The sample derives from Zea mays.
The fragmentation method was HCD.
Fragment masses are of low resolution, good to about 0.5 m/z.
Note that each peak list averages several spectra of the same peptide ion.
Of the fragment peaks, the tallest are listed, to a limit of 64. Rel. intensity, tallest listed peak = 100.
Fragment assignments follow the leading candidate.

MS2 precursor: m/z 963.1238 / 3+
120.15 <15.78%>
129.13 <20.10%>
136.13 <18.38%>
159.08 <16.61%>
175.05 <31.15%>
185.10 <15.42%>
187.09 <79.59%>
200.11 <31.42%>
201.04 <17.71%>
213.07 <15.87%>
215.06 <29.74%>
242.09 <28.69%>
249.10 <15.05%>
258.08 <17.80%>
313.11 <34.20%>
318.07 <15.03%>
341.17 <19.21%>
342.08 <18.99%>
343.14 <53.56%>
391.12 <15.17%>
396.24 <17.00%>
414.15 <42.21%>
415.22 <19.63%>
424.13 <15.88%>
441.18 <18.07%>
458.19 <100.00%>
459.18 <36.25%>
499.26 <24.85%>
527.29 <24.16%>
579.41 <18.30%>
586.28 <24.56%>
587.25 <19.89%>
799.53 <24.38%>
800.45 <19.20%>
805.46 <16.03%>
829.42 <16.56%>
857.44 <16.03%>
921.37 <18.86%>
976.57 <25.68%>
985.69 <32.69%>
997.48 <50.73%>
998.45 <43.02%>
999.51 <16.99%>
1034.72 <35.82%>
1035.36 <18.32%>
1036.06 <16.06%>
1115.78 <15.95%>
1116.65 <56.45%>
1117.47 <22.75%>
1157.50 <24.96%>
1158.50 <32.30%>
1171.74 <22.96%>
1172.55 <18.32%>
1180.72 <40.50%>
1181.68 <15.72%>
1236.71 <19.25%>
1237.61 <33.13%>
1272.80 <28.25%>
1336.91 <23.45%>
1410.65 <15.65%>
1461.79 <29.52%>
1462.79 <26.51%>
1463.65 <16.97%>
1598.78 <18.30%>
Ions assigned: 175.05 y1 +R, 458.19 y4 +PGE, 586.28 y5 +K, 829.42 y7 +GW, 997.48 y9 +PA, 1157.50 y10 +C[Carbamidomethyl], 579.41 y10²⁺, 799.53 y14²⁺, 921.37 y16²⁺ +EN[Deamidated], 1035.36 y18²⁺ +VQ[Deamidated], 1116.65 y19²⁺ +Y, 1180.72 y20²⁺ +Q, 1237.61 y21²⁺ +L, 1336.91 y23²⁺ +QA, 215.06 b2 +TL, 343.14 b3 +Q, 414.15 b4 +A, 527.29 b5 +L, 441.18 y4-NH3, 396.24 b4-H2O, 1158.50 b10-NH3, 187.09 a2, 499.26 a5 or y9²⁺, 985.69 y17²⁺ or b17-H2O²⁺, 136.13 imm(Y), 159.08 imm(W), 459.18 y4+i
Top candidate: TLQALQYVQ[Deamidated]EN[Deamidated]PDEVC[Carbamidomethyl]PAGWKPGER
Chance of being right: 0.70
Alternatives: TLQALQ[Deamidated]YVQEN[Deamidated]PDEVC[Carbamidomethyl]PAGWKPGER [0.20]; TLQALQ[Deamidated]YVQ[Deamidated]ENPDEVC[Carbamidomethyl]PAGWKPGER [0.05]